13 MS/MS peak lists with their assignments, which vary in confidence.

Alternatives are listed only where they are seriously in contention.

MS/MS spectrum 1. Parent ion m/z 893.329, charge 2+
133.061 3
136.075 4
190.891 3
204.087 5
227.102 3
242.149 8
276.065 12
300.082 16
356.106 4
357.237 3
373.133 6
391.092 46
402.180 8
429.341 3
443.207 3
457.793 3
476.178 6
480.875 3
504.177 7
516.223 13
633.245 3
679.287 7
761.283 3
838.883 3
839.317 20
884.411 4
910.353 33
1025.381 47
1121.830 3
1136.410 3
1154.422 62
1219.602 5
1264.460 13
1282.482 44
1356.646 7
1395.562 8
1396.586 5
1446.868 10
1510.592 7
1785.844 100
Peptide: DC(+57.02)DLQEDAC(+57.02)YNC(+57.02)GR(+10.01)
Confidence: 0.99
Labelled peaks:
133.061 3 unassigned
136.075 4 Y immonium
190.891 3 unassigned
204.087 5 unassigned
227.102 3 unassigned
242.149 8 y2
276.065 12 b2
300.082 16 unassigned
356.106 4 unassigned
357.237 3 unassigned
373.133 6 internal-QED
391.092 46 b3
402.180 8 y3
429.341 3 unassigned
443.207 3 unassigned
457.793 3 unassigned
476.178 6 a4
480.875 3 unassigned
504.177 7 b4
516.223 13 y4
633.245 3 unassigned
679.287 7 y5
761.283 3 b6
838.883 3 unassigned
839.317 20 y6
884.411 4 unassigned
910.353 33 y7
1025.381 47 y8
1121.830 3 unassigned
1136.410 3 y9-H2O
1154.422 62 y9
1219.602 5 unassigned
1264.460 13 y10-H2O
1282.482 44 y10
1356.646 7 unassigned
1395.562 8 y11
1396.586 5 unassigned
1446.868 10 unassigned
1510.592 7 y12
1785.844 100 unassigned

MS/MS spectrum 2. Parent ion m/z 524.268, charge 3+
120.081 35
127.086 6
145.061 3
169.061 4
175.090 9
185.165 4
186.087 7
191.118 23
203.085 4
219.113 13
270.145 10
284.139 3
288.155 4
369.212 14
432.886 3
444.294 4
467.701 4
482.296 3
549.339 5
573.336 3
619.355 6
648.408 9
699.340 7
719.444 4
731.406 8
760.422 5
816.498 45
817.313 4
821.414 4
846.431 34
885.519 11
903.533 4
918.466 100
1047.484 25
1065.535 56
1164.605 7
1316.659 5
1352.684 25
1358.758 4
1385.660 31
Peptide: FASTVFPSDHIPSR(+10.01)
Confidence: 0.99
Labelled peaks:
120.081 35 F immonium
127.086 6 unassigned
145.061 3 unassigned
169.061 4 unassigned
175.090 9 unassigned
185.165 4 unassigned
186.087 7 unassigned
191.118 23 a2
203.085 4 unassigned
219.113 13 b2
270.145 10 internal-STV-H2O
284.139 3 unassigned
288.155 4 internal-STV
369.212 14 y3
432.886 3 unassigned
444.294 4 unassigned
467.701 4 unassigned
482.296 3 y4
549.339 5 unassigned
573.336 3 unassigned
619.355 6 y5
648.408 9 unassigned
699.340 7 unassigned
719.444 4 unassigned
731.406 8 unassigned
760.422 5 unassigned
816.498 45 unassigned
817.313 4 unassigned
821.414 4 y7
846.431 34 unassigned
885.519 11 unassigned
903.533 4 unassigned
918.466 100 y8
1047.484 25 unassigned
1065.535 56 y9
1164.605 7 y10
1316.659 5 unassigned
1352.684 25 y12
1358.758 4 unassigned
1385.660 31 unassigned

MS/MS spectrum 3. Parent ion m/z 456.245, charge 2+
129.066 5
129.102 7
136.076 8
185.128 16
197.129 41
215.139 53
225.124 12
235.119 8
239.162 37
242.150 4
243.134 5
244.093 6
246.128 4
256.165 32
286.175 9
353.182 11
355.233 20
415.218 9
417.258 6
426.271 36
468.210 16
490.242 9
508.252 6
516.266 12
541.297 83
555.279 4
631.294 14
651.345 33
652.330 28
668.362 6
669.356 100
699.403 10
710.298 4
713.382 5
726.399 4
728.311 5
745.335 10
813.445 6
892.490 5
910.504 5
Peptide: EIQDAVAR(+10.01)
Confidence: 0.99
Labelled peaks:
129.066 5 unassigned
129.102 7 unassigned
136.076 8 unassigned
185.128 16 y1
197.129 41 unassigned
215.139 53 a2
225.124 12 b2-H2O
235.119 8 unassigned
239.162 37 unassigned
242.150 4 internal-IQ
243.134 5 b2
244.093 6 internal-QD
246.128 4 unassigned
256.165 32 y2
286.175 9 unassigned
353.182 11 b3-H2O
355.233 20 y3
415.218 9 unassigned
417.258 6 unassigned
426.271 36 y4
468.210 16 b4-H2O
490.242 9 unassigned
508.252 6 unassigned
516.266 12 unassigned
541.297 83 y5
555.279 4 unassigned
631.294 14 unassigned
651.345 33 y6-H2O
652.330 28 y6-NH3
668.362 6 unassigned
669.356 100 y6
699.403 10 unassigned
710.298 4 unassigned
713.382 5 unassigned
726.399 4 unassigned
728.311 5 unassigned
745.335 10 unassigned
813.445 6 unassigned
892.490 5 unassigned
910.504 5 unassigned

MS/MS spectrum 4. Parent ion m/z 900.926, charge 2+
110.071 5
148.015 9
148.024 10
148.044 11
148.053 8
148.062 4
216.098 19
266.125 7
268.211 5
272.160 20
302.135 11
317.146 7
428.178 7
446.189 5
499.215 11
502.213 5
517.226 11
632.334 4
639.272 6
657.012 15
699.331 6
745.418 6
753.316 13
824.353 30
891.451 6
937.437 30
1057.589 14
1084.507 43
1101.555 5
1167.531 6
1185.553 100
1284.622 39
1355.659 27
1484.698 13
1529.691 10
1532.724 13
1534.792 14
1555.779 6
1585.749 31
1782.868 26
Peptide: SQTEAVTFLANHDDSR(+10.01)
Confidence: 0.99
Labelled peaks:
110.071 5 H immonium
148.015 9 unassigned
148.024 10 unassigned
148.044 11 unassigned
148.053 8 unassigned
148.062 4 unassigned
216.098 19 b2
266.125 7 unassigned
268.211 5 unassigned
272.160 20 y2
302.135 11 internal-TEA
317.146 7 b3
428.178 7 b4-H2O
446.189 5 b4
499.215 11 b5-H2O
502.213 5 y4
517.226 11 b5
632.334 4 unassigned
639.272 6 y5
657.012 15 unassigned
699.331 6 b7-H2O
745.418 6 unassigned
753.316 13 y6
824.353 30 y7
891.451 6 unassigned
937.437 30 y8
1057.589 14 unassigned
1084.507 43 y9
1101.555 5 unassigned
1167.531 6 unassigned
1185.553 100 y10
1284.622 39 y11
1355.659 27 y12
1484.698 13 y13
1529.691 10 b14
1532.724 13 unassigned
1534.792 14 unassigned
1555.779 6 unassigned
1585.749 31 y14
1782.868 26 unassigned

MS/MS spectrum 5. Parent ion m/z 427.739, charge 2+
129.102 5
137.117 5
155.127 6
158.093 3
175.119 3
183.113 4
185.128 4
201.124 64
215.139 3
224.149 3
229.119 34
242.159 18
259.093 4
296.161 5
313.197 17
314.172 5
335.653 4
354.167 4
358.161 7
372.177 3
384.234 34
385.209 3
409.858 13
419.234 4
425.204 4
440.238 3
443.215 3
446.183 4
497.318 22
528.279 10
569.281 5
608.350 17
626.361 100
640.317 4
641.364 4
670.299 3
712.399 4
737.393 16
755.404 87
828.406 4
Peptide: VEEIAASK(+8.01)
Confidence: 0.99
Labelled peaks:
129.102 5 unassigned
137.117 5 y1-H2O
155.127 6 y1
158.093 3 unassigned
175.119 3 unassigned
183.113 4 unassigned
185.128 4 internal-IA
201.124 64 a2
215.139 3 unassigned
224.149 3 y2-H2O
229.119 34 b2
242.159 18 y2
259.093 4 internal-EE
296.161 5 internal-EIA-H2O
313.197 17 y3
314.172 5 internal-EIA
335.653 4 unassigned
354.167 4 internal-EEI-H2O
358.161 7 b3
372.177 3 internal-EEI
384.234 34 y4
385.209 3 internal-EIAA
409.858 13 unassigned
419.234 4 unassigned
425.204 4 unassigned
440.238 3 unassigned
443.215 3 internal-EEIA
446.183 4 unassigned
497.318 22 y5
528.279 10 unassigned
569.281 5 unassigned
608.350 17 y6-H2O
626.361 100 y6
640.317 4 unassigned
641.364 4 unassigned
670.299 3 unassigned
712.399 4 unassigned
737.393 16 y7-H2O
755.404 87 y7
828.406 4 unassigned

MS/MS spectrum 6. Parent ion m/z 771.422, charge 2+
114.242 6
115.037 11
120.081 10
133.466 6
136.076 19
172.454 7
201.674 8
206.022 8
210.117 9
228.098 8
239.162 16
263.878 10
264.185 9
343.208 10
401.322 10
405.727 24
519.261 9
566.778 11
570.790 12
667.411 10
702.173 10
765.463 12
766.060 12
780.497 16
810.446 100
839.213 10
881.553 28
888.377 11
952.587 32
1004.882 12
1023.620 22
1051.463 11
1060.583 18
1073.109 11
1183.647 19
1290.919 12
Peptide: SASLC(+57.02)AATLAAVLQR(+10.01)
Confidence: 0.90
Labelled peaks:
114.242 6 unassigned
115.037 11 unassigned
120.081 10 unassigned
133.466 6 unassigned
136.076 19 unassigned
172.454 7 unassigned
201.674 8 unassigned
206.022 8 unassigned
210.117 9 unassigned
228.098 8 b3-H2O
239.162 16 unassigned
263.878 10 unassigned
264.185 9 unassigned
343.208 10 unassigned
401.322 10 unassigned
405.727 24 unassigned
519.261 9 unassigned
566.778 11 unassigned
570.790 12 unassigned
667.411 10 y6
702.173 10 unassigned
765.463 12 unassigned
766.060 12 unassigned
780.497 16 y7
810.446 100 unassigned
839.213 10 unassigned
881.553 28 y8
888.377 11 unassigned
952.587 32 y9
1004.882 12 unassigned
1023.620 22 y10
1051.463 11 unassigned
1060.583 18 unassigned
1073.109 11 unassigned
1183.647 19 y11
1290.919 12 unassigned

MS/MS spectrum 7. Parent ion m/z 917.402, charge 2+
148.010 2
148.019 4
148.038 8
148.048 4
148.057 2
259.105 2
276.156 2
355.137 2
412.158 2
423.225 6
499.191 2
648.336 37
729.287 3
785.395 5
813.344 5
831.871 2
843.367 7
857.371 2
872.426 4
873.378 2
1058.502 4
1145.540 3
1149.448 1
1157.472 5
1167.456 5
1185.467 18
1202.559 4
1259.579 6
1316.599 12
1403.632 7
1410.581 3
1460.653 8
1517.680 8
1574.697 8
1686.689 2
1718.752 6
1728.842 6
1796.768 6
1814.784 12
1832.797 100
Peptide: no reliable match

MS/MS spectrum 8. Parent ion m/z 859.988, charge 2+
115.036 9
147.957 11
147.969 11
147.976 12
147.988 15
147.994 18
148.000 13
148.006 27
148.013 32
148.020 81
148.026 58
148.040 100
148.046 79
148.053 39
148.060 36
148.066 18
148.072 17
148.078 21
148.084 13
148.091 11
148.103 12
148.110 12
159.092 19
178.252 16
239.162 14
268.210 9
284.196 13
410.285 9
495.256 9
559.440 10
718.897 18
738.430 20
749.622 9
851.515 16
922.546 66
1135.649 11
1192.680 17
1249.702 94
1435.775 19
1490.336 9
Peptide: LGIWGGNVALDNLQIK(+8.01)
Confidence: 0.99
Labelled peaks:
115.036 9 unassigned
147.957 11 unassigned
147.969 11 unassigned
147.976 12 unassigned
147.988 15 unassigned
147.994 18 unassigned
148.000 13 unassigned
148.006 27 unassigned
148.013 32 unassigned
148.020 81 unassigned
148.026 58 unassigned
148.040 100 unassigned
148.046 79 unassigned
148.053 39 unassigned
148.060 36 unassigned
148.066 18 unassigned
148.072 17 unassigned
148.078 21 unassigned
148.084 13 unassigned
148.091 11 unassigned
148.103 12 unassigned
148.110 12 unassigned
159.092 19 W immonium
178.252 16 unassigned
239.162 14 unassigned
268.210 9 y2
284.196 13 b3
410.285 9 unassigned
495.256 9 unassigned
559.440 10 unassigned
718.897 18 unassigned
738.430 20 y6
749.622 9 unassigned
851.515 16 y7
922.546 66 y8
1135.649 11 y10
1192.680 17 y11
1249.702 94 y12
1435.775 19 y13
1490.336 9 unassigned

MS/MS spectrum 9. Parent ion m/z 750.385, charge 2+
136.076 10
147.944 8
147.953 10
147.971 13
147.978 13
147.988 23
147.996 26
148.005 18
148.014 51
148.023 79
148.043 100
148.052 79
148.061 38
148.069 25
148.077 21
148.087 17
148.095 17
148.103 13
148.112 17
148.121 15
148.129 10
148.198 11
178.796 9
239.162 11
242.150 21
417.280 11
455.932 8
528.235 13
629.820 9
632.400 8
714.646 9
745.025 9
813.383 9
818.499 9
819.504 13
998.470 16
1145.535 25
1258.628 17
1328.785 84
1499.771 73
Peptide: LQLFGQDFSHAAR(+10.01)
Confidence: 0.65
Labelled peaks:
136.076 10 unassigned
147.944 8 unassigned
147.953 10 unassigned
147.971 13 unassigned
147.978 13 unassigned
147.988 23 unassigned
147.996 26 unassigned
148.005 18 unassigned
148.014 51 unassigned
148.023 79 unassigned
148.043 100 unassigned
148.052 79 unassigned
148.061 38 unassigned
148.069 25 unassigned
148.077 21 unassigned
148.087 17 unassigned
148.095 17 unassigned
148.103 13 unassigned
148.112 17 unassigned
148.121 15 unassigned
148.129 10 unassigned
148.198 11 unassigned
178.796 9 unassigned
239.162 11 unassigned
242.150 21 b2
417.280 11 unassigned
455.932 8 unassigned
528.235 13 unassigned
629.820 9 y11^2+
632.400 8 unassigned
714.646 9 unassigned
745.025 9 unassigned
813.383 9 y7
818.499 9 unassigned
819.504 13 unassigned
998.470 16 y9
1145.535 25 y10
1258.628 17 y11
1328.785 84 unassigned
1499.771 73 parent

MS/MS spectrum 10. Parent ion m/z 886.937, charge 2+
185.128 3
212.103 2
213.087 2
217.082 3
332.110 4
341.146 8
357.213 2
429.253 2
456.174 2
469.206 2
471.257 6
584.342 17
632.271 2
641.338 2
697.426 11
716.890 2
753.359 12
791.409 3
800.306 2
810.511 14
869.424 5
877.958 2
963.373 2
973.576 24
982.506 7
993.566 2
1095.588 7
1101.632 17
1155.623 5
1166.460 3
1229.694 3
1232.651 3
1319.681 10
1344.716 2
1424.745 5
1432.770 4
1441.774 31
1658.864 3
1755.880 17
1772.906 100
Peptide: SEDPDQQYLILNTAR(+10.01)
Confidence: 0.99
Labelled peaks:
185.128 3 y1
212.103 2 unassigned
213.087 2 internal-DP
217.082 3 b2
332.110 4 b3
341.146 8 internal-PDQ
357.213 2 y3
429.253 2 unassigned
456.174 2 internal-DPDQ
469.206 2 internal-PDQQ
471.257 6 y4
584.342 17 y5
632.271 2 internal-PDQQY
641.338 2 unassigned
697.426 11 y6
716.890 2 unassigned
753.359 12 unassigned
791.409 3 unassigned
800.306 2 b7
810.511 14 y7
869.424 5 unassigned
877.958 2 unassigned
963.373 2 b8
973.576 24 y8
982.506 7 unassigned
993.566 2 unassigned
1095.588 7 unassigned
1101.632 17 y9
1155.623 5 unassigned
1166.460 3 unassigned
1229.694 3 y10
1232.651 3 unassigned
1319.681 10 unassigned
1344.716 2 y11
1424.745 5 y12-NH3
1432.770 4 unassigned
1441.774 31 y12
1658.864 3 unassigned
1755.880 17 unassigned
1772.906 100 unassigned

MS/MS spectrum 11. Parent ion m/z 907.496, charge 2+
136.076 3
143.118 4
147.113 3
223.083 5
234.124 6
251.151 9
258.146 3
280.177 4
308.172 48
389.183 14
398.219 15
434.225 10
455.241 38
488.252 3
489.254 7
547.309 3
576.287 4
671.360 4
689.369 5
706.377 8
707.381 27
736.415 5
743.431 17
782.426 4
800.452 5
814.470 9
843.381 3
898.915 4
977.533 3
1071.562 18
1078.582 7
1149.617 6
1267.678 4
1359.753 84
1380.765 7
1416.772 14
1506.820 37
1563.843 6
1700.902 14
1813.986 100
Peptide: IH(+57.02)FPLATYAPVISAEK
Confidence: 0.55
Other possibilities: (+57.02)-IHFPLATYAPVISAEK (prob. 0.05)
Labelled peaks (first sequence):
136.076 3 Y immonium
143.118 4 unassigned
147.113 3 y1
223.083 5 unassigned
234.124 6 unassigned
251.151 9 unassigned
258.146 3 y2-H2O
280.177 4 a2
308.172 48 b2
389.183 14 unassigned
398.219 15 unassigned
434.225 10 y4
455.241 38 b3
488.252 3 unassigned
489.254 7 unassigned
547.309 3 y5
576.287 4 unassigned
671.360 4 unassigned
689.369 5 unassigned
706.377 8 unassigned
707.381 27 unassigned
736.415 5 b6
743.431 17 y7
782.426 4 unassigned
800.452 5 unassigned
814.470 9 y8
843.381 3 unassigned
898.915 4 unassigned
977.533 3 y9
1071.562 18 b9
1078.582 7 y10
1149.617 6 y11
1267.678 4 b11
1359.753 84 y13
1380.765 7 b12
1416.772 14 unassigned
1506.820 37 y14
1563.843 6 unassigned
1700.902 14 y15
1813.986 100 parent

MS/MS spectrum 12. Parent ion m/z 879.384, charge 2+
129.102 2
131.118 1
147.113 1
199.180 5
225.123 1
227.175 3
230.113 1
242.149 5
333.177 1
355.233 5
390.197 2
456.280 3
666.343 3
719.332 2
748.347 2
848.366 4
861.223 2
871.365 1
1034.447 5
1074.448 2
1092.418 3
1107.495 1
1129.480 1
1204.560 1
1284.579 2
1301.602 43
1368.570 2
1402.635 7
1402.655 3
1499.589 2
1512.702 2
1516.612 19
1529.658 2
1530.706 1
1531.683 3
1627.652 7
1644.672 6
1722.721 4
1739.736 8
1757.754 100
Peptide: IQNTGDYYDLYGGEK with a sodium ion in place of a proton (+21.982 Da); the site is not settled
Confidence: 0.90
Labelled peaks:
129.102 2 y1-H2O
131.118 1 unassigned
147.113 1 y1
199.180 5 unassigned
225.123 1 b2-NH3
227.175 3 unassigned
230.113 1 unassigned
242.149 5 b2
333.177 1 y3
355.233 5 unassigned
390.197 2 y4
456.280 3 unassigned
666.343 3 y6
719.332 2 unassigned
748.347 2 unassigned
848.366 4 unassigned
861.223 2 unassigned
871.365 1 unassigned
1034.447 5 unassigned
1074.448 2 unassigned
1092.418 3 b9
1107.495 1 y9
1129.480 1 unassigned
1204.560 1 unassigned
1284.579 2 unassigned
1301.602 43 unassigned
1368.570 2 b11
1402.635 7 unassigned
1402.655 3 unassigned
1499.589 2 y13-NH3
1512.702 2 unassigned
1516.612 19 y13
1529.658 2 unassigned
1530.706 1 unassigned
1531.683 3 unassigned
1627.652 7 y14-NH3
1644.672 6 y14
1722.721 4 unassigned
1739.736 8 unassigned
1757.754 100 parent

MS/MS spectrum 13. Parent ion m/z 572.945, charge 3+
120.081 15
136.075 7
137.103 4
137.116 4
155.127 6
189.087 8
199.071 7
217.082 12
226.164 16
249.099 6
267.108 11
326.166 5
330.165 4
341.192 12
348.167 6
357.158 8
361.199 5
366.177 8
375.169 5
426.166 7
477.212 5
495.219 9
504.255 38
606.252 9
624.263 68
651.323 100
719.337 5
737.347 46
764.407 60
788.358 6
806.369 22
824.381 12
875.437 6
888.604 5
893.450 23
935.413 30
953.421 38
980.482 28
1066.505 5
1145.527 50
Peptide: EHVEEISELFYDAK(+8.01)
Confidence: 0.99
Labelled peaks:
120.081 15 F immonium
136.075 7 Y immonium
137.103 4 unassigned
137.116 4 y1-H2O
155.127 6 y1
189.087 8 internal-SE-CO
199.071 7 internal-SE-H2O
217.082 12 internal-SE
226.164 16 y2
249.099 6 b2-H2O
267.108 11 b2
326.166 5 y5^2+
330.165 4 internal-EIS
341.192 12 y3
348.167 6 b3-H2O
357.158 8 unassigned
361.199 5 unassigned
366.177 8 b3
375.169 5 unassigned
426.166 7 internal-FYD
477.212 5 b8^2+
495.219 9 b4
504.255 38 y4
606.252 9 b5-H2O
624.263 68 b5
651.323 100 y5
719.337 5 b6-H2O
737.347 46 b6
764.407 60 y6
788.358 6 unassigned
806.369 22 b7-H2O
824.381 12 b7
875.437 6 y7-H2O
888.604 5 unassigned
893.450 23 y7
935.413 30 b8-H2O
953.421 38 b8
980.482 28 y8
1066.505 5 b9
1145.527 50 unassigned

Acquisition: Material from Homo sapiens was analysed. Protein cleavage by trypsin. Recorded on Orbitrap Fusion Lumos. Fragment peaks have been charge-reduced to 1+ wherever their charge could be determined.